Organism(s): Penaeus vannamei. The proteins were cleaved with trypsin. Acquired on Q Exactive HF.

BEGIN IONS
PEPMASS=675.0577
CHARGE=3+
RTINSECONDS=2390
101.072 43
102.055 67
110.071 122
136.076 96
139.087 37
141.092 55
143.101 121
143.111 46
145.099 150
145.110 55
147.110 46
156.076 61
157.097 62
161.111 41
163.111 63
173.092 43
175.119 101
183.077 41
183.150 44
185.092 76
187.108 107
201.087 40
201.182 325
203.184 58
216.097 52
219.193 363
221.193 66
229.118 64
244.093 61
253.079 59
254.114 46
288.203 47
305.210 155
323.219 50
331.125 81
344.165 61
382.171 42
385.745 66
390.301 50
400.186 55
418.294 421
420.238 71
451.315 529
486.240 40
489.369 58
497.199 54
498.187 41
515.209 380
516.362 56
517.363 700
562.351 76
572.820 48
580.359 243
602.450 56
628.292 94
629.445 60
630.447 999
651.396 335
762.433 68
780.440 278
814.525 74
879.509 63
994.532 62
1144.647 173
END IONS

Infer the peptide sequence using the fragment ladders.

Precursor m/z 675.0577, charge 3+, neutral mass 2022.151 Da.

y series, C-terminal end first, starting from the mass of water plus a proton (19.018):
y1 451.315: +432.297 = K(+304.21)
y2 580.359: +129.044 = E
y3 651.396: +71.037 = A
y4 780.440: +129.044 = E
y5 879.509: +99.069 = V
y6 994.532: +115.023 = D
Beyond the last y ion, up to the whole peptide (MH+): 1028.63 = a gap, not read here

In the b series, reading runs from the N-terminus and begins at a proton (1.007):
b1 418.294: +417.287 = L/I with the terminal +304.21
b2 517.363: +99.069 = V
b3 630.447: +113.084 = L/I
b5 814.525: +184.078 = possibly P + S
b? 1144.647: +330.122 = a gap, not read here

b 814.525 plus y 994.532 differs from the neutral mass plus two protons by 215.11 = possibly N + T, or Q + S

That gives (+304.21)-LVL{184.078}{215.11}DVEAEK(+304.21); these steps do not settle the rest. L = Leu or Ile.

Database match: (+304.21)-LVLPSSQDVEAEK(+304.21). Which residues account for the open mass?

184.078 Da is PS, whose residues add up to 184.085.
215.11 Da is SQ, whose residues add up to 215.091.
Whole peptide: calculated 2022.146 Da, measured 2022.151.

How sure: 99%
Fragment ions:
630.45	b3
517.36	b2
451.32	y1
418.29	b1
515.21	int. PSSQD
651.40	y3
780.44	y4
580.36	y2
1144.65	b8
305.21	cleaved tag
331.13	int. SQD
562.35	y2-H2O
185.09	int. PS
814.53	b5
762.43	y4-H2O
102.06	immonium E
229.12	int. VE
879.51	y5
994.53	y6
157.10	int. PS-CO
244.09	int. QD
489.37	a2
602.45	a3
216.10	int. SQ
390.30	a1
173.09	int. EA-CO
101.07	immonium Q
183.08	int. EA-H2O
201.09	int. EA